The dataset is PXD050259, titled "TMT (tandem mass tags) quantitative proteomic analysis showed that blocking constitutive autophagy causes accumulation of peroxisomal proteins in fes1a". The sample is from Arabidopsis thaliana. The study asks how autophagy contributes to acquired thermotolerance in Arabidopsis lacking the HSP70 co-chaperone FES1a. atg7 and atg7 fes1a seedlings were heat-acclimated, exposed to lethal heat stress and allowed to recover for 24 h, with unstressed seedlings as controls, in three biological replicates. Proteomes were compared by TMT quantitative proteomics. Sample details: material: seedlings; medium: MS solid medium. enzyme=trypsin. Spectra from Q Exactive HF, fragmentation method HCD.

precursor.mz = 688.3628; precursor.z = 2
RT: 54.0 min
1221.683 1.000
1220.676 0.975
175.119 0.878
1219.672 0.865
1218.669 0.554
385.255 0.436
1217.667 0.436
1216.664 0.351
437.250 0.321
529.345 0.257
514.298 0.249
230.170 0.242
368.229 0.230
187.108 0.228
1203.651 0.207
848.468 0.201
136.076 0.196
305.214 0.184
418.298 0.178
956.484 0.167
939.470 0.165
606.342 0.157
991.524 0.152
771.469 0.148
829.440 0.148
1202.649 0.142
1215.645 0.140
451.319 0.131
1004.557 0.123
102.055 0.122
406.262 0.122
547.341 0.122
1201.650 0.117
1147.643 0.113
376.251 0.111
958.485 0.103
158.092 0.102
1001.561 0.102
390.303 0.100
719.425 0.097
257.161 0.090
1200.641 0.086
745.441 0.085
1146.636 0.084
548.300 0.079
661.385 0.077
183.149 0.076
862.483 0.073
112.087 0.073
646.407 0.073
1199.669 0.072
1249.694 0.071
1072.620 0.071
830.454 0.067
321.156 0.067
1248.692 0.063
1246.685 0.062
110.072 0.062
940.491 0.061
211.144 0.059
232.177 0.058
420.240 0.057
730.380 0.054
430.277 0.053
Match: (tmtpro)-DQIYDVYR (confidence 95%)
Precursor error: +0.5 ppm
Matched intensity: 19%
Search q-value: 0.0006
Measured neutral mass: 1374.711 Da
Order not shown by the fragments: Y4-D5, V6-Y7
Fragment ions: 112.09: imm. R-NH3, 136.08: imm. Y, 158.09: y(1)-NH3, 175.12: y(1), 305.21: tag ion, 321.16: y(2)-NH3, 420.24: b(1), 437.25: y(3), 548.30: b(2), 661.39: b(3), 939.47: b(5), 956.48: y(7)
Probable co-eluting peptide: (tmtpro)-ATEIEVGVVR (2+, m/z 688.91): 430.28: y(4), 529.35: y(5), 606.34: b(3), 719.43: b(4), 771.47: y(7), 848.47: b(5), 1001.56: y(9), 1004.56: b(7)